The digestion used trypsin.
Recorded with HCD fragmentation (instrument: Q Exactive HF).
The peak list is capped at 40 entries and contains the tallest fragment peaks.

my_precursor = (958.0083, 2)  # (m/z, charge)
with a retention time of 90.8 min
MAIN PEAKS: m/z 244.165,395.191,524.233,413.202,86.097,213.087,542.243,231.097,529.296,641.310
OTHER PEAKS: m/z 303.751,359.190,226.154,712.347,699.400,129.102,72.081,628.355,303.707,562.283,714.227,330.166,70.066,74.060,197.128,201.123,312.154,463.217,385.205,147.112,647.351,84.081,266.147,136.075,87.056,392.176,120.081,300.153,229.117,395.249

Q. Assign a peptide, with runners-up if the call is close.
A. {"[-17.0265]-QSLTEVALDYLAVGLDPK": "99%"}

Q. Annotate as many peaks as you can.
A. imm. P at 70.066, imm. V at 72.081, imm. T at 74.060, imm. K-NH3 at 84.081, imm. L/I at 86.097, y(1)-H2O at 129.102, imm. Y at 136.075, y(1) at 147.112, internal SL at 201.123, internal DP at 213.087, y(2)-H2O at 226.154, internal EV at 229.117, internal TE at 231.097, y(2) at 244.165, internal EVA at 300.153, b(3) at 312.154, internal TEV at 330.166, y(3) at 359.190, a(4) at 385.205, b(4)-H2O at 395.191, b(4) at 413.202, internal ALDY at 463.217, b(5)-H2O at 524.233, y(5) at 529.296, b(5) at 542.243, b(6) at 641.310, y(7) at 699.400, b(7) at 712.347

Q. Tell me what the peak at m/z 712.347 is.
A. The identity of the m/z 712.347 peak is b(7): the first 7 residues (QSLTEVA), charge 1+.

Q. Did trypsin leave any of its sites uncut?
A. No site was missed.